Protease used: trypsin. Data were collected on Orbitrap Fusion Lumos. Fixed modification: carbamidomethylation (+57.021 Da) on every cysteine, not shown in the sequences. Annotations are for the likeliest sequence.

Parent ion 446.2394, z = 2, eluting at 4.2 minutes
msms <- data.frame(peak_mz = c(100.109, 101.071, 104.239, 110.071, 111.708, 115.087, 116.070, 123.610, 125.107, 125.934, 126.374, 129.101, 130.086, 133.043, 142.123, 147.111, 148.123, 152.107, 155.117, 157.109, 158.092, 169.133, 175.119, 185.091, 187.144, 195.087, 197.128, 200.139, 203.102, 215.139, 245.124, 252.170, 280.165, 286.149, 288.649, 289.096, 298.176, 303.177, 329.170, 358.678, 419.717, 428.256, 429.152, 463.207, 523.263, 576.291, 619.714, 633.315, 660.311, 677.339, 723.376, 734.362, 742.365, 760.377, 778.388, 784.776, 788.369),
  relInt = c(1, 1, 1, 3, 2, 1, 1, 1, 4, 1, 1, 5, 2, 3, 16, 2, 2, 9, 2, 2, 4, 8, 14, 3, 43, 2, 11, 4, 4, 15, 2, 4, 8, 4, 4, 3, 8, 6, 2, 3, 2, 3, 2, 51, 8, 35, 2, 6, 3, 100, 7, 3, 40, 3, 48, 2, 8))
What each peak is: 175.119 (y1 +R); 303.177 (y2 +Q); 463.207 (y3 +C); 576.291 (y4 +I); 288.649 (y4++); 677.339 (y5 +T); 778.388 (y6 +T); 215.139 (b2 +LT); 157.109 (y1-H2O); 158.092 (y1-NH3); 286.149 (y2-NH3); 660.311 (y5-NH3); 760.377 (y6-H2O); 197.128 (b2-H2O); 298.176 (b3-H2O); 187.144 (a2); 185.091 (internal TT-H2O); 203.102 (internal TT); 289.096 (internal CQ); 101.071 (immonium Q); 133.043 (immonium C(cam))
Matches: {"LTTICQR": "99%"}
Mods: only the fixed ones | Elemental formula: C36H66N12O12S | Calculated monoisotopic mass: 890.4644 Da | Precursor mass error: -0.2 ppm | Observed mass: 890.464 Da | Residues the ladder does not order: none